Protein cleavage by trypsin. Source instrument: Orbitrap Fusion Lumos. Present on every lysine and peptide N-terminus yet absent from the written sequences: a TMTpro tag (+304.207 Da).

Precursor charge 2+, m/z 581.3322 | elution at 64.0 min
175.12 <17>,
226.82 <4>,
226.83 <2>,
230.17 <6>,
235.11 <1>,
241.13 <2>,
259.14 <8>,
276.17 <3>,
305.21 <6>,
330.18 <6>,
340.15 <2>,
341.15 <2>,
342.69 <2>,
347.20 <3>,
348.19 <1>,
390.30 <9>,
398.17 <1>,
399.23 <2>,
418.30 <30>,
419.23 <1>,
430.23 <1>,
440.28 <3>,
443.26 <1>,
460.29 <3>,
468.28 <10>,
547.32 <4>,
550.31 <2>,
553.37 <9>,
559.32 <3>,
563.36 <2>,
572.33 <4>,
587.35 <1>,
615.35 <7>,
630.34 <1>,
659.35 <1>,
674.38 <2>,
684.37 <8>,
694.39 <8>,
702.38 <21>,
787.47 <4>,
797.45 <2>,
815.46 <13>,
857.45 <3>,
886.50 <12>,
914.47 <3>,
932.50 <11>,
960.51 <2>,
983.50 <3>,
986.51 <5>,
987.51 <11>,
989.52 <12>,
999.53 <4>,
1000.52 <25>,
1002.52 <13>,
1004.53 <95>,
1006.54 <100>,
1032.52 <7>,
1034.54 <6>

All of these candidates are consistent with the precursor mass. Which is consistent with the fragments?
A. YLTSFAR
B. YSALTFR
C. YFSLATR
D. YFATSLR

The answer is C.

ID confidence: 99%
Peak labels: 175.12: y(1) | 259.14: y(2)-NH3 | 276.17: y(2) | 305.21: tag ion | 330.18: y(3)-NH3 | 347.20: y(3) | 348.19: internal-FSL | 419.23: internal-FSLA | 440.28: a(1) | 443.26: y(4)-NH3 | 460.29: y(4) | 468.28: b(1) | 547.32: y(5) | 572.33: parent-H2O++ | 587.35: a(2) | 615.35: b(2) | 674.38: a(3) | 684.37: b(3)-H2O | 694.39: y(6) | 702.38: b(3) | 787.47: a(4) | 797.45: b(4)-H2O | 815.46: b(4) | 886.50: b(5)